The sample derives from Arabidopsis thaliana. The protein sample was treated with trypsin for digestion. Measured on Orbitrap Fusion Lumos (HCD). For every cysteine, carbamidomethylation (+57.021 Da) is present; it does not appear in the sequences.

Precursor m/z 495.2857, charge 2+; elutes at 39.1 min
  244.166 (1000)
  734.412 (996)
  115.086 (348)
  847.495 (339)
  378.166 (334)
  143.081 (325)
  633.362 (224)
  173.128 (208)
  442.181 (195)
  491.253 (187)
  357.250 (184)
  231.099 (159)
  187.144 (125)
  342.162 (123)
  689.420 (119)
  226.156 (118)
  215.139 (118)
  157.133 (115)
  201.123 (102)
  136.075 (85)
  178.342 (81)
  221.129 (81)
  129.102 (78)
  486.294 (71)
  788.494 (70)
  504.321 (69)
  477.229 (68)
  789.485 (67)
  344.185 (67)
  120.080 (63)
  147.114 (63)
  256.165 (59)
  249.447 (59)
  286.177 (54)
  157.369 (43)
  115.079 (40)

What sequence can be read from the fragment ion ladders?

From precursor m/z 495.2857 and charge 2+, the neutral mass comes to 988.557 Da.

y ions, from the C-terminus, starting at water plus a proton (19.018):
y1 147.114: +128.096 = K
y2 244.166: +97.052 = P
y3 357.250: +113.084 = L/I
y4 504.321: +147.071 = F
y5 633.362: +129.041 = E
y6 734.412: +101.050 = T
y7 847.495: +113.083 = L/I
The whole peptide (MH+) lies 142.07 above the last y ion, matching maybe A + A

b ions read from the N-terminal end; the starting point is a proton (1.007):
b2 143.081: +142.074 = maybe A + A
b3 256.165: +113.084 = L/I

What the steps support is (142.074 Da)LTEFLPK; they leave the rest open. L stands for leucine or isoleucine, which have the same mass.

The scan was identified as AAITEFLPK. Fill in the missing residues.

142.074: AA, 142.074 by calculation
The whole peptide comes to 988.559 Da, against 988.557 measured.

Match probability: 99%
Matched peaks: 115.086 a2, 120.080 Imm-F, 129.102 y1-H2O, 143.081 b2, 147.114 y1, 187.144 internal-IT-CO, 215.139 internal-IT, 226.156 y2-H2O, 231.099 internal-TE, 244.166 y2, 256.165 b3, 286.177 internal-AIT, 344.185 internal-ITE, 357.250 y3, 378.166 internal-TEF, 491.253 internal-ITEF, 504.321 y4, 633.362 y5, 734.412 y6, 847.495 y7